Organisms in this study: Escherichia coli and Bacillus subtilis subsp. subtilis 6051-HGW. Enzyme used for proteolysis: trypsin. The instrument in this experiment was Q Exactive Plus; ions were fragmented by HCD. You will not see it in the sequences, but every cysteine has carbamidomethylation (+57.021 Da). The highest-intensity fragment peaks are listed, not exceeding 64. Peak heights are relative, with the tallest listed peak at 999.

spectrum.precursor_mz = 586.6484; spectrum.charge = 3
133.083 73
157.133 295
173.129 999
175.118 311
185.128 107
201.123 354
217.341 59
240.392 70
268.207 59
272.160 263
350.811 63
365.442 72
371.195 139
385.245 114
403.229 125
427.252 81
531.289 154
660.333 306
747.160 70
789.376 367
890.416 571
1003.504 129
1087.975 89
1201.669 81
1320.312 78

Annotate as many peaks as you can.
175.118,y1+ +R
403.229,y3+ +LD
531.289,y4+ +Q
660.333,y5+ +E
789.376,y6+ +E
890.416,y7+ +T
1003.504,y8+ +L
201.123,b2+ +TV
272.160,b3+ +A
385.245,b4+ +I
173.129,a2+
157.133,AI-CO internal
185.128,AI internal
371.195,LEQ internal
427.252,AILE internal

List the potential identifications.
1. TVAILEQLTEEQLDR (99%)

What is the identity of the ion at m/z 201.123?
m/z 201.123, ion b2+, the first 2 residues (TV), charge 1+.